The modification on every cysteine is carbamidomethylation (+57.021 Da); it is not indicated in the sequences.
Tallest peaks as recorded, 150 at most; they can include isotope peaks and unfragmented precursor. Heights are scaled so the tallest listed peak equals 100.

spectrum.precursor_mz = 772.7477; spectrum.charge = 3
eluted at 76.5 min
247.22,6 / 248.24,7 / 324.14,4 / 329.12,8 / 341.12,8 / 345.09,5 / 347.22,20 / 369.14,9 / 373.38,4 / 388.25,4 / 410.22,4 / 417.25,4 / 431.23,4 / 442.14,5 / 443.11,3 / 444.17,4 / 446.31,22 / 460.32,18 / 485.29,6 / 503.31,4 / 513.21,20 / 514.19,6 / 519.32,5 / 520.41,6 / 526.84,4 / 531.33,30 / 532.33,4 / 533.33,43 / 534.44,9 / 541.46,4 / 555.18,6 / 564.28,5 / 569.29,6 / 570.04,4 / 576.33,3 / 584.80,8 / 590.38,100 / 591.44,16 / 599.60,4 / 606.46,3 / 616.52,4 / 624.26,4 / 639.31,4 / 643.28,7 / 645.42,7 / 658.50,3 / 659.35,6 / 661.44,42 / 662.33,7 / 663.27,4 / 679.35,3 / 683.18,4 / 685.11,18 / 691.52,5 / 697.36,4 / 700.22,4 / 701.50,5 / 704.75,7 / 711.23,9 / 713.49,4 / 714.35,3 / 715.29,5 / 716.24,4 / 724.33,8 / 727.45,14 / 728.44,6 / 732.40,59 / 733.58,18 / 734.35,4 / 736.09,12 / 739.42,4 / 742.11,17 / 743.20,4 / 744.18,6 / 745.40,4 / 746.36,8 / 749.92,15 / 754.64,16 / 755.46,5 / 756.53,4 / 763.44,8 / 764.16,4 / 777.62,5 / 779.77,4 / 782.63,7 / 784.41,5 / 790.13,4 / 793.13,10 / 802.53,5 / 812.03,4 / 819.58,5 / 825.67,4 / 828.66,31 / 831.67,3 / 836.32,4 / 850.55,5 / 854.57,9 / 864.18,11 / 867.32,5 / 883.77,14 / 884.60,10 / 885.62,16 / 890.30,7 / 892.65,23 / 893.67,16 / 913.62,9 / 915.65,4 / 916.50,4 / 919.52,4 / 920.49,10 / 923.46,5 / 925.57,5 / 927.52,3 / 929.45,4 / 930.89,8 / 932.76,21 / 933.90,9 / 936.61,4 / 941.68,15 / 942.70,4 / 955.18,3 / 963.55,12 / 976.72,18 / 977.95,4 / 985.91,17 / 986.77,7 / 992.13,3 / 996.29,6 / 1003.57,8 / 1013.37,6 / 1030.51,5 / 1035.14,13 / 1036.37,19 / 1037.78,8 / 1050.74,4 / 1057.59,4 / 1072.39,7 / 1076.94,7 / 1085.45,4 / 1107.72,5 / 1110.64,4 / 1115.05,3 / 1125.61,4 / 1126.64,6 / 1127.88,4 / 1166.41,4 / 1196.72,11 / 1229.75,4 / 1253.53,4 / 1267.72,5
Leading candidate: SVCIAPVTIGEWATVAAGSVVTK, very high, 99%
Molecular formula: C103H170N26O32S
Monoisotopic mass: 2315.2195 Da
Error: +0.8 ppm
Explained intensity: 47%
Backbone bonds with an ion: 12 of 22
Taxon: Cutibacterium granulosum
Precursor neutral mass: 2315.221 Da
Ion assignments:
y2 248.24
y4 446.31
y5 533.33
y6 590.38
y7 661.44
y8 732.40
y10 932.76
y11 1003.57
b4 460.32
b5 531.33
b7 727.45
b9 941.68
b15++ 793.13
b17++ 864.18
b18++ 892.65
b21++ 1035.14
y15-H2O++ 736.09
b18-H2O++ 883.77
a9 913.62
y3 or b3 347.22
b16++ or b8 828.66
b20-H2O++ or y20-H2O++ 976.72
y20++ or b20++ 985.91
b5 isotope 532.33
y5 isotope 534.44
y6 isotope 591.44
y7 isotope 662.33
b7 isotope 728.44
y8 isotope 733.58
y10 isotope 933.90
b9 isotope 942.70

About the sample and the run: The sample was obtained from Cutibacterium granulosum DSM 20700. Proteins were cut into peptides with trypsin. Spectra were recorded on Orbitrap Fusion Lumos using CID fragmentation. MS2 resolution: low (0.5 m/z tolerance).